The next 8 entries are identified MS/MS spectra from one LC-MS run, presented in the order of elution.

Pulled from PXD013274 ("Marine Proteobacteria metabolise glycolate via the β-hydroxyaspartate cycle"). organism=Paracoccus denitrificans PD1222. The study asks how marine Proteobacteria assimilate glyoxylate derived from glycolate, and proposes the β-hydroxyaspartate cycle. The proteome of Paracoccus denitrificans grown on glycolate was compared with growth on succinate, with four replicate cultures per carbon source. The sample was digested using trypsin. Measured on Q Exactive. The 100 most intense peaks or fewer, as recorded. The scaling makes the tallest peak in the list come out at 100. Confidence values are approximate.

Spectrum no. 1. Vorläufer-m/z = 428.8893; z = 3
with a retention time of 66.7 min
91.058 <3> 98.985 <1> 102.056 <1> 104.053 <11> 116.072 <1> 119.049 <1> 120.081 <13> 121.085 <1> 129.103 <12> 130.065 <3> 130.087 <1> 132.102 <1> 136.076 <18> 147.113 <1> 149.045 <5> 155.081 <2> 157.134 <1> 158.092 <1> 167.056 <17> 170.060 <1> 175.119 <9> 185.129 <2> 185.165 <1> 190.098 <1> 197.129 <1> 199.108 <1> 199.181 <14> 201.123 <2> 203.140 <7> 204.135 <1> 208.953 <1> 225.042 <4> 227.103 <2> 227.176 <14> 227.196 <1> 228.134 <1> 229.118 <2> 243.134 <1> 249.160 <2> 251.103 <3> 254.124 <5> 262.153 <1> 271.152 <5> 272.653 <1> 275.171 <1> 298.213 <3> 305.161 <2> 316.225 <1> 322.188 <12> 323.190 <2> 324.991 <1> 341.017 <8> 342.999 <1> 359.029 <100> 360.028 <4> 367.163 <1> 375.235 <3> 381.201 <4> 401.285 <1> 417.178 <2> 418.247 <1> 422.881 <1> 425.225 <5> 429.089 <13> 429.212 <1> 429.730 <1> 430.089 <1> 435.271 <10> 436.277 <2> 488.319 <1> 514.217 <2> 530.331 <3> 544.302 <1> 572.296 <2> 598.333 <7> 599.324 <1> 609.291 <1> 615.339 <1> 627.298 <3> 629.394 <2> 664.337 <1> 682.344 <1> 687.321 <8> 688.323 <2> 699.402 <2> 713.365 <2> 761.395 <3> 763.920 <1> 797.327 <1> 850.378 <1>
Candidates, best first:
- NRPGFDYLFR, 99%
Modifications: none
Chemical formula: C60H85N17O15
Error: +3.9 ppm
Backbone bonds with an ion: 7 of 9
Identified fragments: 175.12 y1 | 322.19 y2 | 435.27 y3 | 598.33 y4 | 713.37 y5 | 271.15 b2 | 425.23 b4 | 572.30 b5 | 687.32 b6 | 850.38 b7 | 158.09 y1-NH3 | 305.16 y2-NH3 | 418.25 y3-NH3 | 254.12 b2-NH3 | 544.30 a5 | 422.88 p-H2O+++ | 417.18 int(PGFD) | 120.08 imm. F | 136.08 imm. Y | 121.09 imm. F isotope | 323.19 y2 isotope | 436.28 y3 isotope | 688.32 b6 isotope

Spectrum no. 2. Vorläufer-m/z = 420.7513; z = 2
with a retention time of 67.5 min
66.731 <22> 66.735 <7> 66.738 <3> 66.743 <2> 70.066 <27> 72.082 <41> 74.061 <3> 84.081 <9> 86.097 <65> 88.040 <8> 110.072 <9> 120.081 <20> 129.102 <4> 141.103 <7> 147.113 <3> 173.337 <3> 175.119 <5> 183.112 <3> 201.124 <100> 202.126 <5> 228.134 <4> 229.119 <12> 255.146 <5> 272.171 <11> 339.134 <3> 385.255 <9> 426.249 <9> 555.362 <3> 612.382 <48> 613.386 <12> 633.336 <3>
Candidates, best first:
- DLGGLLPR, 99%
Modifications: none
Chemical formula: C37H65N11O11
Error: +1.8 ppm
Backbone bonds with an ion: 5 of 7
Identified fragments: 175.12 y1 | 272.17 y2 | 385.26 y3 | 555.36 y5 | 612.38 y6 | 229.12 b2 | 255.15 y2-NH3 | 88.04 a1 | 201.12 a2 | 228.13 int(LGG) | 70.07 imm. P | 86.10 imm. L/I | 202.13 a2 isotope | 613.39 y6 isotope

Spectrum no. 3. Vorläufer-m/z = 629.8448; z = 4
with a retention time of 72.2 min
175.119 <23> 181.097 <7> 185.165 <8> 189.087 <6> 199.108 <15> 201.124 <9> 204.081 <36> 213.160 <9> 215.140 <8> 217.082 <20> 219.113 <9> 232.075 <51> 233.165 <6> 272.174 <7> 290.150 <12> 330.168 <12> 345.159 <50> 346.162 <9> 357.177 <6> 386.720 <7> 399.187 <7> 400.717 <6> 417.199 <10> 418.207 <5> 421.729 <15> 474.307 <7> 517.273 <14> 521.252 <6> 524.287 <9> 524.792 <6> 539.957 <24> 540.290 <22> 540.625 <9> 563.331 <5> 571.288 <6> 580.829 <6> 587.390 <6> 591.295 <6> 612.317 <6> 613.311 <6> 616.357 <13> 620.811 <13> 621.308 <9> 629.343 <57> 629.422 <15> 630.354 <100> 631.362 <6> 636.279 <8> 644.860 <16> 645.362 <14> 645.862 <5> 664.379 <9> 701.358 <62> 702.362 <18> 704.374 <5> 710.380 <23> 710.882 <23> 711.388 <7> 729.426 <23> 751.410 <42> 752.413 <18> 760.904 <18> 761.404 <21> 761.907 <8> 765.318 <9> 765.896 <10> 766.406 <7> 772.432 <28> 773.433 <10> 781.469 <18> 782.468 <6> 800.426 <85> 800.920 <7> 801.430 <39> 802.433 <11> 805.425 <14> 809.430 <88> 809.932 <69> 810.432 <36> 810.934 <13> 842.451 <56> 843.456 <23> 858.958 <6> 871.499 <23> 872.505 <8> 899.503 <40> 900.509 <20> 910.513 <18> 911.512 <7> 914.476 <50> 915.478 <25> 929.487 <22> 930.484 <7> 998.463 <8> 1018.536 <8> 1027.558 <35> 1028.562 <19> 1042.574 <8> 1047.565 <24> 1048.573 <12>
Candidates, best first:
- SRGETIGVVPTMGALHEGHLSLVR, 90%
Modifications: none
Chemical formula: C108H182N34O33S
Error: +6.8 ppm
Backbone bonds with an ion: 14 of 23
Identified fragments: 175.12 y1 | 474.31 y4 | 587.39 y5 | 781.47 y7 | 910.51 y8 | 1047.57 y9 | 524.29 y9++ | 580.83 y10++ | 616.36 y11++ | 644.86 y12++ | 710.38 y13++ | 760.90 y14++ | 809.43 y15++ | 539.96 y15+++ | 858.96 y16++ | 701.36 b7 | 800.43 b8 | 400.72 b8++ | 899.50 b9 | 772.43 a8 | 871.50 a9 | 571.29 int(PTMGAL) | 524.79 y9++ isotope | 540.29 y15+++ isotope | 540.63 y15+++ 2nd isotope | 645.36 y12++ isotope | 645.86 y12++ 2nd isotope | 702.36 b7 isotope | 710.88 y13++ isotope | 711.39 y13++ 2nd isotope | 761.40 y14++ isotope | 761.91 y14++ 2nd isotope | 773.43 a8 isotope | 782.47 y7 isotope | 801.43 b8 isotope | 802.43 b8 2nd isotope | 809.93 y15++ isotope | 810.43 y15++ 2nd isotope | 810.93 y15++ 3rd isotope | 872.51 a9 isotope | 900.51 b9 isotope | 911.51 y8 isotope | 1048.57 y9 isotope

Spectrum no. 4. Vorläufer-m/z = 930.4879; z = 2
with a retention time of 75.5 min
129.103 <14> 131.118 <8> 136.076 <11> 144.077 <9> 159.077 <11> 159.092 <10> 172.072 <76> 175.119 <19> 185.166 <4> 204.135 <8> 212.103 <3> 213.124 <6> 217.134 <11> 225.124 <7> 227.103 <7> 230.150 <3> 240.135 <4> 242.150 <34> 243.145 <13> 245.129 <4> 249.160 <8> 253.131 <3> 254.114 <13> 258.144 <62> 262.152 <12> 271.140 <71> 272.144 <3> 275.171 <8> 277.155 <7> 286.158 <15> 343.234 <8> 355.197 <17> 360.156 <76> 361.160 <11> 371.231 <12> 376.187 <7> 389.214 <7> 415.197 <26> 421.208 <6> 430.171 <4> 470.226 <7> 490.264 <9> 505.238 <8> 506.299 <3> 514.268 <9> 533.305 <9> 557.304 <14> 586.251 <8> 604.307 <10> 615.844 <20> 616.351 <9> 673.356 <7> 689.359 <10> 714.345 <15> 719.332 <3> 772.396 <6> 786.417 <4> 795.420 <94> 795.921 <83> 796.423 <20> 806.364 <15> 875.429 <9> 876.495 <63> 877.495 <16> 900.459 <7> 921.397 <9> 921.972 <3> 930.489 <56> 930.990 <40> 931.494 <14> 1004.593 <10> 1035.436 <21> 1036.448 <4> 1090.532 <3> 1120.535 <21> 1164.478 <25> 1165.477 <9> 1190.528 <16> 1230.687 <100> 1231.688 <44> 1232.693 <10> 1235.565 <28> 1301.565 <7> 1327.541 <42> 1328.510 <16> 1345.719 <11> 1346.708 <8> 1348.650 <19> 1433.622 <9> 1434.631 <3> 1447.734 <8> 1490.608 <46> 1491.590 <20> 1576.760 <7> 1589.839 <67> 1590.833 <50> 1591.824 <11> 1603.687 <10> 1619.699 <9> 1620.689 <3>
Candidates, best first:
- NGVPFDPEKPFVTSGIR, 99%
Modifications: none
Chemical formula: C85H130N22O25
Error: +1.9 ppm
Backbone bonds with an ion: 8 of 16
Identified fragments: 175.12 y1 | 533.31 y5 | 876.50 y8 | 1004.59 y9 | 1230.69 y11 | 615.84 y11++ | 1345.72 y12 | 673.36 y12++ | 1589.84 y14 | 795.42 y14++ | 172.07 b2 | 271.14 b3 | 786.42 y14-H2O++ | 253.13 b3-H2O | 254.11 b3-NH3 | 144.08 a2 | 243.15 a3 | 921.97 p-NH3++ | 930.49 p++ | 355.20 int(PEK) | 360.16 int(PFD) | 470.23 int(DPEK) | 586.25 int(PFDPE) | 714.35 int(PFDPEK) | 272.14 b3 isotope | 361.16 int(PFD) isotope | 616.35 y11++ isotope | 795.92 y14++ isotope | 796.42 y14++ 2nd isotope | 877.50 y8 isotope | 930.99 p++ isotope | 931.49 p++ 2nd isotope | 1231.69 y11 isotope | 1232.69 y11 2nd isotope | 1590.83 y14 isotope | 1591.82 y14 2nd isotope
Probably co-isolated: TGVIYYENDSDVNESR/2 at m/z 930.92, with 159.08 b2 | 258.14 b3 | 262.15 y2 | 371.23 b4 | 505.24 y4 | 604.31 y5 | 719.33 y6 | 806.36 y7 | 921.40 y8 | 1035.44 y9 | 1164.48 y10 | 1327.54 y11 | 1490.61 y12 | 1603.69 y13

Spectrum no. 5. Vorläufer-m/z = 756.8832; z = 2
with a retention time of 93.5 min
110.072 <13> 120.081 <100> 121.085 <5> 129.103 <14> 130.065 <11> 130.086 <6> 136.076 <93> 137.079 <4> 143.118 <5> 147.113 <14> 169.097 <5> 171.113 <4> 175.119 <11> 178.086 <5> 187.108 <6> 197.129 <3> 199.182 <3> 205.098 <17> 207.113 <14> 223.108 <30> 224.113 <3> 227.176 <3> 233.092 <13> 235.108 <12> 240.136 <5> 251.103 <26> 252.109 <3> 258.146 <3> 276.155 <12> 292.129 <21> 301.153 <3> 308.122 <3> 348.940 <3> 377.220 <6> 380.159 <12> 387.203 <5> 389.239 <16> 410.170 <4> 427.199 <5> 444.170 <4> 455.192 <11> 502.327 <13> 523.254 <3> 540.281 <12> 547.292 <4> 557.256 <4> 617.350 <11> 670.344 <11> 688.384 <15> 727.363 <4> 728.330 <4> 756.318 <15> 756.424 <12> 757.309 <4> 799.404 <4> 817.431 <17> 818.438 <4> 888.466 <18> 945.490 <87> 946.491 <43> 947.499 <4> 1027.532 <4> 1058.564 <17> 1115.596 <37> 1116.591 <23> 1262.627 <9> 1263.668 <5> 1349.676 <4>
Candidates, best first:
- YSFGLGAEADLLEK, 99%
Modifications: none
Chemical formula: C69H105N15O23
Error: +0.7 ppm
Backbone bonds with an ion: 12 of 13
Identified fragments: 147.11 y1 | 276.16 y2 | 389.24 y3 | 502.33 y4 | 617.35 y5 | 688.38 y6 | 817.43 y7 | 888.47 y8 | 945.49 y9 | 1058.56 y10 | 1115.60 y11 | 251.10 b2 | 455.19 b4 | 129.10 y1-H2O | 130.09 y1-NH3 | 258.15 y2-H2O | 233.09 b2-H2O | 380.16 b3-H2O | 223.11 a2 | 427.20 a4 | 143.12 int(GL-CO) | 171.11 int(GL) | 199.18 int(LL-CO) | 205.10 int(FG) | 207.11 int(SF-CO) | 227.18 int(LL) | 235.11 int(SF) | 292.13 int(SFG) | 120.08 imm. F | 136.08 imm. Y | 121.09 imm. F isotope | 137.08 imm. Y isotope | 224.11 a2 isotope | 252.11 b2 isotope | 818.44 y7 isotope | 946.49 y9 isotope | 947.50 y9 2nd isotope | 1116.59 y11 isotope

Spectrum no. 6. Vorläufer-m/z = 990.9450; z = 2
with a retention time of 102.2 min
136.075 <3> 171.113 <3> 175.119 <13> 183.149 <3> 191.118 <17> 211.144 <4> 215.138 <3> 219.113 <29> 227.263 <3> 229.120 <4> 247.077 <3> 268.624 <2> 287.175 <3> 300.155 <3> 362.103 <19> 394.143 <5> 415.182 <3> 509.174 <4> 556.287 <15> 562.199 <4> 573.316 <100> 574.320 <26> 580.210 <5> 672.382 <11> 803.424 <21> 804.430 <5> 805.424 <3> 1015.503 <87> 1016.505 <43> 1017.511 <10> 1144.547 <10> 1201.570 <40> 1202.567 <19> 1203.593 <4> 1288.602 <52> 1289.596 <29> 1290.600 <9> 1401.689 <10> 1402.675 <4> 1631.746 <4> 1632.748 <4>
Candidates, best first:
- AFMDDLSGEPDMVPGPFR, 99%
Modifications: none
Chemical formula: C87H129N21O28S2
Error: -0.1 ppm
Backbone bonds with an ion: 11 of 17
Identified fragments: 175.12 y1 | 573.32 y5 | 672.38 y6 | 803.42 y7 | 1015.50 y9 | 1144.55 y10 | 1201.57 y11 | 1288.60 y12 | 1401.69 y13 | 1631.75 y15 | 219.11 b2 | 580.21 b5 | 556.29 y5-NH3 | 562.20 b5-H2O | 191.12 a2 | 229.12 int(DL) | 247.08 int(MD) | 362.10 int(MDD) | 394.14 int(FMD) | 509.17 int(FMDD) | 574.32 y5 isotope | 804.43 y7 isotope | 1016.51 y9 isotope | 1017.51 y9 2nd isotope | 1202.57 y11 isotope | 1289.60 y12 isotope | 1290.60 y12 2nd isotope | 1632.75 y15 isotope

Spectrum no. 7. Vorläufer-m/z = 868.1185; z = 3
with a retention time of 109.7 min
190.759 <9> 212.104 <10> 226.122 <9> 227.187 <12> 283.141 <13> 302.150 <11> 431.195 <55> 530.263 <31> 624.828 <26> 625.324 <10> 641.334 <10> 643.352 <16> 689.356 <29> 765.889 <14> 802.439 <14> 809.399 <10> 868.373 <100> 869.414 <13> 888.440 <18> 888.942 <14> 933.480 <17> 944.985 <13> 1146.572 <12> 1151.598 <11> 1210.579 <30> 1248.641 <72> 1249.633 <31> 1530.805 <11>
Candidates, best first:
- LAPGFEVIGTSPNAPFAMIADEARK, 90%
Modifications: none
Chemical formula: C117H184N30O35S
Error: +2.9 ppm
Backbone bonds with an ion: 9 of 24
Identified fragments: 689.36 y6 | 802.44 y7 | 933.48 y8 | 1151.60 y10 | 1248.64 y11 | 624.83 y11++ | 765.89 y14++ | 809.40 y15++ | 888.44 y17++ | 944.99 y18++ | 212.10 int(PN) | 283.14 int(PNA) | 302.15 int(PGF) | 431.20 int(PGFE) | 530.26 int(PGFEV) | 625.32 y11++ isotope | 888.94 y17++ isotope

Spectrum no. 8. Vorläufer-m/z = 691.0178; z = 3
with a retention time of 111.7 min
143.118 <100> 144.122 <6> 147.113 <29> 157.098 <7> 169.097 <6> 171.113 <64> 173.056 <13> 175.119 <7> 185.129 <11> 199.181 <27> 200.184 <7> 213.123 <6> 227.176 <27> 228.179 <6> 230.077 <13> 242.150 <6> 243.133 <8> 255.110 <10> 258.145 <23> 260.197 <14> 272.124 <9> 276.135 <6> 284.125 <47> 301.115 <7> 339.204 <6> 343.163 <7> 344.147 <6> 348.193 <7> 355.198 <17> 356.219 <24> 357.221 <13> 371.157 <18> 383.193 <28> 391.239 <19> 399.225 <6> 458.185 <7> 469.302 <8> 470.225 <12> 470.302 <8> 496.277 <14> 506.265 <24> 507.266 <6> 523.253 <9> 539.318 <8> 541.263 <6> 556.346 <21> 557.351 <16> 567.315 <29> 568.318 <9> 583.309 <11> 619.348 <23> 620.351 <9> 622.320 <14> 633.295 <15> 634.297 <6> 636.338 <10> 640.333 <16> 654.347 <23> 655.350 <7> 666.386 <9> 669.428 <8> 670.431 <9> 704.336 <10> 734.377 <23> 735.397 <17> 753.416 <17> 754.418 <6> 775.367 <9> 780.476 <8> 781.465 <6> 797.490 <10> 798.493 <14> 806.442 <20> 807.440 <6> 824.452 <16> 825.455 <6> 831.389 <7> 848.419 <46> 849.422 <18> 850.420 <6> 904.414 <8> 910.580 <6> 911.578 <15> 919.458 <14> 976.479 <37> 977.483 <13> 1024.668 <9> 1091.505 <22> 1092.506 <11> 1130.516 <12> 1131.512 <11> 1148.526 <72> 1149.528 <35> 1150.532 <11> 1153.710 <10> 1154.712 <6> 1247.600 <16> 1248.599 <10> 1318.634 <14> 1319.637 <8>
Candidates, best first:
- GLSPADVLAVGDGANDLDMLK, 98%
Modifications: none
Chemical formula: C88H147N23O32S
Error: +0.6 ppm
Backbone bonds with an ion: 18 of 20
Identified fragments: 147.11 y1 | 260.20 y2 | 391.24 y3 | 506.27 y4 | 619.35 y5 | 734.38 y6 | 848.42 y7 | 919.46 y8 | 976.48 y9 | 1091.51 y10 | 1148.53 y11 | 1247.60 y12 | 1318.63 y13 | 171.11 b2 | 258.15 b3 | 355.20 b4 | 541.26 b6 | 640.33 b7 | 753.42 b8 | 824.45 b9 | 831.39 y7-NH3 | 1130.52 y11-H2O | 523.25 b6-H2O | 622.32 b7-H2O | 735.40 b8-H2O | 806.44 b9-H2O | 143.12 a2 | 157.10 int(VG) | 169.10 int(PA) | 173.06 int(GD) | 185.13 int(LA) | 230.08 int(ND) | 272.12 int(VGD) | 284.13 int(PAD) | 301.12 int(AND) | 343.16 int(NDL) | 344.15 int(DLD) | 371.16 int(SPAD) | 383.19 int(PADV) | 399.23 int(ADVL) | 458.19 int(NDLD) | 496.28 int(PADVL) | 567.32 int(PADVLA) | 144.12 a2 isotope | 507.27 y4 isotope | 568.32 int(PADVLA) isotope | 620.35 y5 isotope | 754.42 b8 isotope | 807.44 b9-H2O isotope | 825.46 b9 isotope | 849.42 y7 isotope | 850.42 y7 2nd isotope | 977.48 y9 isotope | 1092.51 y10 isotope | 1131.51 y11-H2O isotope | 1149.53 y11 isotope | 1150.53 y11 2nd isotope | 1248.60 y12 isotope | 1319.64 y13 isotope
Probably co-isolated: LYAVQALFQMEAAGQSADR/3 at m/z 690.34, with 175.12 y1 | 348.19 b3 | 633.30 y6 | 704.34 y7 | 775.37 y8 | 904.41 y9